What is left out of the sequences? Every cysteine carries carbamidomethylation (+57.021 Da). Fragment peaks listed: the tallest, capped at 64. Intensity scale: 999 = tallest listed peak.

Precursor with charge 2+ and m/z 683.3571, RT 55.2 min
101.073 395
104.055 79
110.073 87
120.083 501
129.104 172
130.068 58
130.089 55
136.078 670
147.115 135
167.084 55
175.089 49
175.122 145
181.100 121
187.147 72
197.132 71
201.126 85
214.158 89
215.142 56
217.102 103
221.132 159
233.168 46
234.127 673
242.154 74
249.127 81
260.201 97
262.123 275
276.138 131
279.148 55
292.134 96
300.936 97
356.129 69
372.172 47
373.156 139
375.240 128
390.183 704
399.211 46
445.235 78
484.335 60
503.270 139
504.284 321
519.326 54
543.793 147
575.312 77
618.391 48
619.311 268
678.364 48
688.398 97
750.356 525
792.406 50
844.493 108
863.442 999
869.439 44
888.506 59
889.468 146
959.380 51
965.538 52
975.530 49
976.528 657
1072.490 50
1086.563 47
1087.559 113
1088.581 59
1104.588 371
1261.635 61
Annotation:
175.122	y1
375.240	y3
504.284	y4
619.311	y5
750.356	y6
863.442	y7
976.528	y8
1104.588	y9
262.123	b2
390.183	b3
503.270	b4
1087.559	y9-NH3
543.793	y9-H2O++
372.172	b3-H2O
373.156	b3-NH3
234.127	a2
201.126	internal SI
214.158	internal QI-CO
242.154	internal QI
276.138	internal FQ
101.073	Q immonium
104.055	M immonium
120.083	F immonium
Best match: NFQILMDESIR - 0.99
Modified residues: none | Elemental formula: C59H96N16O19S | Theoretical neutral mass: 1364.6758 Da | Matched intensity: 66% | Bond coverage: 8 of 10 | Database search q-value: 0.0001 | Protein: DNA phosphorothioation-dependent restriction protein DptF (dptF, A0A1D2LKS2) | Protein positions: 239-249 | Taxon: Brochothrix thermosphacta | Observed mass: 1364.700 Da | Stretches of unproven order: N1-F2, S9-I10

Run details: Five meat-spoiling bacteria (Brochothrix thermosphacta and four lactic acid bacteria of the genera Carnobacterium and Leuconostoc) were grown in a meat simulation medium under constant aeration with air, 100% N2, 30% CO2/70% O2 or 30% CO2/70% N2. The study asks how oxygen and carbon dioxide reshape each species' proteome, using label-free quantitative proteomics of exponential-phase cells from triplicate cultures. Sample details: material: bacterial cells; medium: meat simulation medium; time: exponential growth phase. Enzyme used for proteolysis: trypsin. MS instrument: Q Exactive HF-X | fragmentation: HCD.